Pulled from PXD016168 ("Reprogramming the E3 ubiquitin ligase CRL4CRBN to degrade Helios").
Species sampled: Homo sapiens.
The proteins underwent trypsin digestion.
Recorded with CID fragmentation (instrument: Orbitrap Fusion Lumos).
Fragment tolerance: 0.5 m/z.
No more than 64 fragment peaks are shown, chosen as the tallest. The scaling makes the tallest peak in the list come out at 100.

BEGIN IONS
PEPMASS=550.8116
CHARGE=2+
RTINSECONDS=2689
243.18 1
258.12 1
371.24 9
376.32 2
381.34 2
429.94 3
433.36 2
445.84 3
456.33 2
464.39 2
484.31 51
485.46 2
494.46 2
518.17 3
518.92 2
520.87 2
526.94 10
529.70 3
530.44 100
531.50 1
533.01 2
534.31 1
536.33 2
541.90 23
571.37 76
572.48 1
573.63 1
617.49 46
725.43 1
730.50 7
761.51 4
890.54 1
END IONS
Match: [Acetyl]-AEQLSPGK[TMT6plex]
Estimated confidence: 99%
Lower-ranked matches: none found
Chemical formula: C45[13C]4H82N11[15N]O16
Monoisotopic mass: 1099.6076 Da
From protein: E3 ubiquitin-protein ligase RNF113A (RNF113A, O15541)
Position in protein: 2-9
Neutral mass: 1099.609 Da
Assigned peaks:
ion	m/z
b2+	243.18
b3+	371.24
y1+	376.32
y6++	429.94
y2+	433.36
b4+	484.31
b4+ isotope	485.46
y7++	494.46
y3+	530.44
y3+ isotope	531.50
parent-H2O++	541.90
b5+	571.37
b5+ isotope	572.48
y4+	617.49
b7+	725.43
y5+	730.50